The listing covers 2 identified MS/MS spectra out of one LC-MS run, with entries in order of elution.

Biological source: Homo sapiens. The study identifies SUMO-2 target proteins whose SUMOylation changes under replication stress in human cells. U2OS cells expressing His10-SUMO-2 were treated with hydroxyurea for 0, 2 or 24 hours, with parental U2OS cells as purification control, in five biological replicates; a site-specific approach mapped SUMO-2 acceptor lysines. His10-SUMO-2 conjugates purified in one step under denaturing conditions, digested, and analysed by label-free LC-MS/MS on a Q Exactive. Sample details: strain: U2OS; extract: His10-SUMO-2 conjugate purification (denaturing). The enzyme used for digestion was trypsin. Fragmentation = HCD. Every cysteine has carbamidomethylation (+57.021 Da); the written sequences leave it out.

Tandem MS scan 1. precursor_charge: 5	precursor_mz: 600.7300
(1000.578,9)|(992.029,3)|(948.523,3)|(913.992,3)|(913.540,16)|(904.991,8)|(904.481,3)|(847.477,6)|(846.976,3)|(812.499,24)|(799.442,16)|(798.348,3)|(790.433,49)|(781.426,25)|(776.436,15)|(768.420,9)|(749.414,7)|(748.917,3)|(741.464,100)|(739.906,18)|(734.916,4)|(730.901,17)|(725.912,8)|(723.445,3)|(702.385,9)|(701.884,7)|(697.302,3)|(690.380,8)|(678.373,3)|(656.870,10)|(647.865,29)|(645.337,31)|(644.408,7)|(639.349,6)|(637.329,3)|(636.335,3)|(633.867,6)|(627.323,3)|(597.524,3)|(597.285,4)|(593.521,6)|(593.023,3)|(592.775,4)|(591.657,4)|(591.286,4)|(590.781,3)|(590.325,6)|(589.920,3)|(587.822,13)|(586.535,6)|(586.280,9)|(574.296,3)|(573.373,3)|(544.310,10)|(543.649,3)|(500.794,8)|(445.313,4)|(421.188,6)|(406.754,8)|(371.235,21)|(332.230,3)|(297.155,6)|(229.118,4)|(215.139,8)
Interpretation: ELNTLRVTRSAAPSTLDSSSTAPAQLGKK (0.99)
Peak annotations:
332.230 → y3
445.313 → y4
573.373 → y5
644.408 → y6
741.464 → y7
371.235 → y7^2
812.499 → y8
406.754 → y8^2
913.540 → y9
1000.578 → y10
500.794 → y10^2
544.310 → y11^2
587.822 → y12^2
645.337 → y13^2
701.884 → y14^2
656.870 → b12^2
748.917 → b14^2
799.442 → b15^2
636.335 → y13-18^2
647.865 → b12-18^2
739.906 → b14-18^2
790.433 → b15-18^2
846.976 → b16-18^2
904.481 → b17-18^2
215.139 → a2
229.118 → int. LD
297.155 → int. PAQ
702.385 → y14^2 isotope
847.477 → b16-18^2 isotope

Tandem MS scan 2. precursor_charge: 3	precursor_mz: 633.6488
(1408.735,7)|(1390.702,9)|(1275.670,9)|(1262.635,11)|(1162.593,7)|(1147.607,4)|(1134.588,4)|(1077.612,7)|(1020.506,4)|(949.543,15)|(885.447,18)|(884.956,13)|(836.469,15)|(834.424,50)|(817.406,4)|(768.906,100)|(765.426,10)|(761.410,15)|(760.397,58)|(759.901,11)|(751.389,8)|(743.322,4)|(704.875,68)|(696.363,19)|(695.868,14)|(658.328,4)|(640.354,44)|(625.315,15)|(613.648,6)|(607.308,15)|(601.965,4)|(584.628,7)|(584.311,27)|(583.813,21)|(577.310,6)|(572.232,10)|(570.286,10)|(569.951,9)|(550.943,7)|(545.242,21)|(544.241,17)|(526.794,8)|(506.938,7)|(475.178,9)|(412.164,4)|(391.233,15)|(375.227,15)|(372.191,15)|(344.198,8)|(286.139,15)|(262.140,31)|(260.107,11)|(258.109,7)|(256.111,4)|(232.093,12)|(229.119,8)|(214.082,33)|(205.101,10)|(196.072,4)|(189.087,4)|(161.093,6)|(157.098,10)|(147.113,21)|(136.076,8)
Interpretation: [Carbamyl]-STMQELNSRLASYLDK (0.99)
Peak annotations:
147.113 → y1
262.140 → y2
375.227 → y3
625.315 → y5
696.363 → y6
526.794 → y9^2
583.813 → y10^2
640.354 → y11^2
1408.735 → y12
704.875 → y12^2
768.906 → y13^2
834.424 → y14^2
884.956 → y15^2
232.093 → b2
607.308 → y5-18
695.868 → y12-18^2
759.901 → y13-18^2
760.397 → y13-17^2
214.082 → b2-18
229.119 → int. LD
258.109 → int. QE
260.107 → int. MQ
136.076 → Imm-Y
584.311 → y10^2 isotope